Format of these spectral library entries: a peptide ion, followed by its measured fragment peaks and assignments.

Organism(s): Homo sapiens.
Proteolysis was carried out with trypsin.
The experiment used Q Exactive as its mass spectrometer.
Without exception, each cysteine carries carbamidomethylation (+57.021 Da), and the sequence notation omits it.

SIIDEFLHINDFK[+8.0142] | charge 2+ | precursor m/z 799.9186
173.129=100 (a2)
201.124=56 (b2)
120.081=45 (immonium F)
302.196=29 (y2)
155.127=20 (y1)
781.409=19 (y6)
137.116=19 (y1-18)
245.078=16 (internal DE)
755.375=16
392.148=15 (internal DEF)
110.071=15 (immonium H)
531.265=14 (y4)
644.356=14 (y5)
251.149=13 (internal LH)
221.128=13
229.120=13 (internal ID)
136.076=10
535.688=9
368.452=8
137.103=7
128.107=7
120.074=5
132.522=5
120.087=5
114.414=5
Certainty: firm, 99%

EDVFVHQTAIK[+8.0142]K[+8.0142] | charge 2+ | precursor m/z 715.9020
178.053=100
137.116=82 (y1-18)
203.020=44
210.025=43
260.040=40
160.043=32
245.077=31 (b2)
120.081=29 (immonium F)
841.527=23 (y7)
344.145=23 (b3)
137.104=22
176.020=22
292.085=21
155.127=20 (y1)
115.021=20
110.071=18 (immonium H)
187.043=17
266.125=17
185.127=15
477.761=15
212.041=14
278.051=14
291.236=12 (y2)
227.067=11 (b2-18)
551.291=11
262.056=10
298.140=10
421.264=10 (y7^2+)
237.135=10
704.462=9 (y6)
151.021=8
219.149=8
395.266=8
246.077=8
576.407=8 (y5)
463.221=7
217.083=7 (a2)
480.763=7
1087.643=7 (y9)
1127.697=7
414.054=7
1140.579=6 (b10)
192.014=6
212.021=6
746.440=6
923.440=6
677.887=6
527.112=6
299.636=6
103.021=5
101.006=5
131.189=5
183.065=5
Certainty: firm, 99%

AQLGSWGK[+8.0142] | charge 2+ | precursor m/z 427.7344
89.071=100
200.103=84 (b2)
183.076=68 (b2-17)
212.149=48 (y2)
159.092=42 (immonium W)
86.096=40 (immonium L/I)
137.116=28 (y1-18)
542.282=26 (y5)
70.065=25
90.095=24
166.050=22
398.225=18 (y3)
160.043=15
655.365=15 (y6)
142.032=12
194.138=11 (y2-18)
155.127=11 (y1)
485.258=10 (y4)
76.076=10
193.097=9
92.016=9
75.076=9
155.082=9
72.081=9
143.118=9 (internal LG-28)
200.139=9
137.103=8
172.108=8 (a2)
130.065=7
84.044=7 (immonium Q-17)
173.081=7
383.709=7
383.209=6 (y7-18^2+)
171.113=5 (internal LG)
202.053=5
183.092=5
197.128=5
120.081=5
110.071=5
306.183=5
85.011=4
88.039=4
228.113=4
129.102=4
87.055=4
225.125=4
177.112=4
133.086=4
178.053=4
293.063=4
410.708=4
286.178=4
274.119=4 (internal SW)
101.071=4 (immonium Q)
370.149=4
203.127=4
168.372=3
144.048=3
244.869=3
129.066=3
245.841=3
151.031=3
82.084=2
Certainty: firm, 99%